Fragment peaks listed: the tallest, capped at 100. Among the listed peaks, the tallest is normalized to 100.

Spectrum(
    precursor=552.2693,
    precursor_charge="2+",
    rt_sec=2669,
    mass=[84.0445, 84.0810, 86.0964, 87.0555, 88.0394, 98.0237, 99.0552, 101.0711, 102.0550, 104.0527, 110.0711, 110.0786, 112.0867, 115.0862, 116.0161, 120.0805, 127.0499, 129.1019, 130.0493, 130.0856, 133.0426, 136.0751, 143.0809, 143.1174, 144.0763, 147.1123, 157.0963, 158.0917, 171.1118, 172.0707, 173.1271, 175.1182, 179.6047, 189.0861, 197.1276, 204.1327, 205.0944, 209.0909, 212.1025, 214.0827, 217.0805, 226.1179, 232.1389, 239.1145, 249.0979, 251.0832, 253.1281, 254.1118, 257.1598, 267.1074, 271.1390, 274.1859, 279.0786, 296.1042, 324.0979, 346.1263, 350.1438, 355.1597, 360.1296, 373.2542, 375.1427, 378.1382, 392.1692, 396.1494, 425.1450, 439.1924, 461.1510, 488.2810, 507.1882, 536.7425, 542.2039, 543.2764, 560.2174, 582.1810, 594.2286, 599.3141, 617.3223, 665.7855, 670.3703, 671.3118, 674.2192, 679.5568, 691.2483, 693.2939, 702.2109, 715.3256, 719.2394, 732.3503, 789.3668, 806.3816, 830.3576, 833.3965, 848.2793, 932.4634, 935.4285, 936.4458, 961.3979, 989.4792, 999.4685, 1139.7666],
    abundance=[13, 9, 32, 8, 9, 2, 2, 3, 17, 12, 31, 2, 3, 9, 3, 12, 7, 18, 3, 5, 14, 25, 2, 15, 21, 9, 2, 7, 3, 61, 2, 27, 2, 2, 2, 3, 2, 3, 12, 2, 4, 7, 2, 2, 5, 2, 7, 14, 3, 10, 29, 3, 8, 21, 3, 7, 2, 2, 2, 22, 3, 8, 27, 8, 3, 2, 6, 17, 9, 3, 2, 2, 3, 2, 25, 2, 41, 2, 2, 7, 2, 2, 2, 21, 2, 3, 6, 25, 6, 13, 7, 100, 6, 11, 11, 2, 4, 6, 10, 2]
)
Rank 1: NGVTDEDVVR [high]
Mass error: -1.3 ppm; Neutral mass: 1102.524 Da
Marked peaks: {"84.0445": "E-H2O immonium", "87.0555": "a1", "88.0394": "D immonium", "102.0550": "E immonium", "112.0867": "R-NH3 immonium", "129.1019": "int GV-CO", "144.0763": "a2", "157.0963": "int GV", "158.0917": "y1-NH3", "172.0707": "b2", "175.1182": "y1", "189.0861": "int TD-CO", "217.0805": "int TD", "253.1281": "b3-H2O", "254.1118": "b3-NH3", "257.1598": "y2-NH3", "271.1390": "b3", "274.1859": "y2", "355.1597": "b4-NH3", "373.2542": "y3", "461.1510": "int TDED", "488.2810": "y4", "599.3141": "y5-H2O", "617.3223": "y5", "715.3256": "y6-NH3", "732.3503": "y6", "833.3965": "y7", "932.4634": "y8", "989.4792": "y9"}

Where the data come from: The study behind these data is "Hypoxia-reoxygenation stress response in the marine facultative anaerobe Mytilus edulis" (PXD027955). The sample material stems from Mytilus edulis. Sample details: material: digestive gland mitochondria; extract: phosphoprotein enrichment; treatment: normoxic control. Digestion protease: trypsin. The peptides were measured on Q Exactive.